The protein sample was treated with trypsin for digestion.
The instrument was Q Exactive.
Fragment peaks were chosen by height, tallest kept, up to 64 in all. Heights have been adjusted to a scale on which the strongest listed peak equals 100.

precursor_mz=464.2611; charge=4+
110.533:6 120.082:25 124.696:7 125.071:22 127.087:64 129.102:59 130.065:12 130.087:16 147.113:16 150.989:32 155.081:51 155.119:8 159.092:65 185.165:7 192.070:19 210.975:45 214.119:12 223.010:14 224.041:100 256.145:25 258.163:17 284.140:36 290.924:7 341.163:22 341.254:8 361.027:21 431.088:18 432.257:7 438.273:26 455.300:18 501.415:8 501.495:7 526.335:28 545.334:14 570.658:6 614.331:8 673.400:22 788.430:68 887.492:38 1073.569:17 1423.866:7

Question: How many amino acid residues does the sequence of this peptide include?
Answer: 16 residues in total.

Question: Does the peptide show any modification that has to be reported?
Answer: No modification to report.

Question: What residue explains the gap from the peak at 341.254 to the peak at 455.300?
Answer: The residue mass of asparagine (N) is 114.043, which matches the gap of 114.046.

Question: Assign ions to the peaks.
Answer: 129.102: y1-H2O, 130.087: y1-NH3, 147.113: y1, 159.092: W immonium, 341.163: internal-GPW, 341.254: b3, 432.257: y3, 438.273: b4-NH3, 455.300: b4, 526.335: b5, 545.334: y4, 614.331: y10(2+), 673.400: y5, 788.430: y6, 887.492: y7, 1073.569: y8

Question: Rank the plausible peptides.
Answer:
1. KIVNATGPWVDQLREK (99%)

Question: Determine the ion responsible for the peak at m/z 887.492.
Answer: m/z 887.492 is assigned as y7, that is, the last 7 residues (VDQLREK), charge 1+.

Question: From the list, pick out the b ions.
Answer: b3, b4 and b5.

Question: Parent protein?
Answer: Aerobic glycerol-3-phosphate dehydrogenase (glpD, P18158), residues 227 to 242.

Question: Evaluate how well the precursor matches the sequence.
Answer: The expected m/z is 464.2613, making the error -0.3 ppm.